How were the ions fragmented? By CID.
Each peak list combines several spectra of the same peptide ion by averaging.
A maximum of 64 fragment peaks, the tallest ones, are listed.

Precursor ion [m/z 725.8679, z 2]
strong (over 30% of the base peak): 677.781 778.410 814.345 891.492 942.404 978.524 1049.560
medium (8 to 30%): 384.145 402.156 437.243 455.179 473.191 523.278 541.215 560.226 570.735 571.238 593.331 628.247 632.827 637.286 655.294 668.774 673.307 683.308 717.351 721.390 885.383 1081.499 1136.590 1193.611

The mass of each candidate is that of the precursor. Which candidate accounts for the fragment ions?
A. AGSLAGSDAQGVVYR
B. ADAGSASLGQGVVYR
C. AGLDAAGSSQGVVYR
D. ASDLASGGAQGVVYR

Option B.

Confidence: 0.99
Labelled peaks:
| m/z | ion |
|---|---|
| 778.410 | y7 |
| 978.524 | y9 |
| 891.492 | y8 |
| 1049.560 | y10 |
| 593.331 | y5 |
| 721.390 | y6 |
| 673.307 | b8 |
| 717.351 | parent-NH3++ |
| 437.243 | y3 |
| 455.179 | b6-H2O |
| 655.294 | b8-H2O |
| 384.145 | b5-H2O |
| 473.191 | b6 |
| 560.226 | b7 |
| 632.827 | y13++ |
| 402.156 | b5 |
| 1136.590 | y11 |
| 1193.611 | y12 |